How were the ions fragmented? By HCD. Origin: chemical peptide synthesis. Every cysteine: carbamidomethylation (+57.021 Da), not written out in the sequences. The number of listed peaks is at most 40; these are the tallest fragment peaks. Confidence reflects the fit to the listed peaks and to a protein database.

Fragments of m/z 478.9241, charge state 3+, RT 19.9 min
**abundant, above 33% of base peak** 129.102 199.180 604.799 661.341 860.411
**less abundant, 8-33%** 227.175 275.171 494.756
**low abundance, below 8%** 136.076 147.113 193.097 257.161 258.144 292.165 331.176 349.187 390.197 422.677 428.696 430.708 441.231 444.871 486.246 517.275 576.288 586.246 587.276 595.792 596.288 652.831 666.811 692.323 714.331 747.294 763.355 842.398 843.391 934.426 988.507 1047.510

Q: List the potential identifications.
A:
1. IIGYKPASSQDQK, 99%

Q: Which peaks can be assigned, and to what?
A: 147.113 y1; 275.171 y2; 390.197 y3; 692.323 y6; 763.355 y7; 860.411 y8; 430.708 y8^2; 988.507 y9; 494.756 y9^2; 576.288 y10^2; 604.799 y11^2; 661.341 y12^2; 441.231 y12^3; 227.175 b2; 129.102 y1-H2O; 257.161 y2-H2O; 258.144 y2-NH3; 587.276 y5-H2O; 842.398 y8-H2O; 843.391 y8-NH3; 486.246 y9-NH3^2; 595.792 y11-H2O^2; 596.288 y11-NH3^2; 652.831 y12-NH3^2; 199.180 a2; 292.165 internal YK; 349.187 internal GYK; 586.246 internal PASSQD; 136.076 imm Y